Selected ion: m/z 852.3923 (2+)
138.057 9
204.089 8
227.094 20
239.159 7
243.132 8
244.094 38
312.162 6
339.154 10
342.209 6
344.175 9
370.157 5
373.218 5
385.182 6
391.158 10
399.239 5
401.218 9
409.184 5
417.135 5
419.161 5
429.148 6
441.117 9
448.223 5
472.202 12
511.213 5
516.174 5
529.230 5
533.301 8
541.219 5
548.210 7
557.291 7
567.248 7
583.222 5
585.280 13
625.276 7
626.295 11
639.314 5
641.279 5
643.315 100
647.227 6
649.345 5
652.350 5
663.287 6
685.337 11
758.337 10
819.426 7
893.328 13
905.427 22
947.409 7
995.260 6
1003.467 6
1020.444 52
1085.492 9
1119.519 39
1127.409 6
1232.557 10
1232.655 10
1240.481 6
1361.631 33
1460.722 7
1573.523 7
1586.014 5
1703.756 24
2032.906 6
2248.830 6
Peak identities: 243.132 int(EL), 244.094 b(2), 472.202 b(4), 529.230 y(4)-NH3, 557.291 a(5), 585.280 b(5), 626.295 y(5)-NH3, 643.315 y(5), 758.337 y(6), 905.427 y(7), 1020.444 y(8), 1119.519 y(9), 1361.631 y(11), 1460.722 y(12)
First choice: DQVELVDFDPNQER (99%)
Mods: none
Chemical formula: C72H110N20O28
Calculated mass: 1702.7798 Da
Precursor mass error: -5.7 ppm
Matched intensity: 49%
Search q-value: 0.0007
Protein match: DnaJ homolog subfamily A member 1 (DNAJA1, P31689)
Protein positions: 359-372
Neutral mass: 1702.770 Da

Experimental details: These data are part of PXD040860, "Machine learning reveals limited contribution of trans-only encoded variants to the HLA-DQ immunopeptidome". The sample is from Homo sapiens. Sample conditions: run type: fraction series; strain: IHW09084; material: HLA-homozygous B lymphoblastoid cells; medium: RPMI with 15% fetal bovine serum and sodium pyruvate; extract: HLA-DQ-bound peptides (SPVL3 antibody affinity eluate); fraction: RP-HPLC fraction 21. Proteolytic digestion was not part of the sample preparation. Spectra were acquired on TripleTOF 5600.